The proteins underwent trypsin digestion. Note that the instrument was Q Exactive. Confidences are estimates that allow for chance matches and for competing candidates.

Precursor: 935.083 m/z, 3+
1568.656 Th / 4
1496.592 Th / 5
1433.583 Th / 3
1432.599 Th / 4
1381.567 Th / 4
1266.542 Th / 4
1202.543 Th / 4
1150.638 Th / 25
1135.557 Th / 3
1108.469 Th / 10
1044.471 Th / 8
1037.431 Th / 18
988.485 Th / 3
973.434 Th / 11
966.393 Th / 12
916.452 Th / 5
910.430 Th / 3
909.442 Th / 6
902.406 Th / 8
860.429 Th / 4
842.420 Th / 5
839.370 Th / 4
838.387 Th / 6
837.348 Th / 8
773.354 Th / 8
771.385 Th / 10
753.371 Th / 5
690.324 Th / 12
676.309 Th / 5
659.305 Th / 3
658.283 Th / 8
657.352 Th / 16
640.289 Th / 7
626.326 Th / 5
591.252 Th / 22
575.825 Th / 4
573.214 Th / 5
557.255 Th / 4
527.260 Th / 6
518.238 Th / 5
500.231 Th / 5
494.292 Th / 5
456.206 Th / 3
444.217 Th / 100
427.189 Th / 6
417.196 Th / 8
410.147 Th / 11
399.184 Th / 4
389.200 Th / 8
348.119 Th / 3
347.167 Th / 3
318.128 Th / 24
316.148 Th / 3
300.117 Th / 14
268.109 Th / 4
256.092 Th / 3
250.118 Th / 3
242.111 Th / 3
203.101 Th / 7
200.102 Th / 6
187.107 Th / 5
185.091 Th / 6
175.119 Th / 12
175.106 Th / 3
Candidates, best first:
1. TTDVTGTIAQFTSDDGSTAEMVMPGDR 0.90
Elemental formula: C114H183N31O47S2 | Monoisotopic mass: 2802.2324 Da | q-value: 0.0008 | Neutral mass: 2802.227 Da
Peaks accounted for:
- a2, 175.11
- y1, 175.12
- b2-H2O, 185.09
- internal AQ, 200.10
- b2, 203.10
- b3-H2O, 300.12
- internal TDV, 316.15
- b3, 318.13
- y3, 347.17
- a4, 389.20
- b4-H2O, 399.18
- b4, 417.20
- y4-NH3, 427.19
- y4, 444.22
- b5-H2O, 500.23
- b5, 518.24
- b6-H2O, 557.26
- b7, 676.31
- b8-H2O, 771.39
- b9-H2O, 842.42
- b9, 860.43
- b10, 988.49
- b11, 1135.56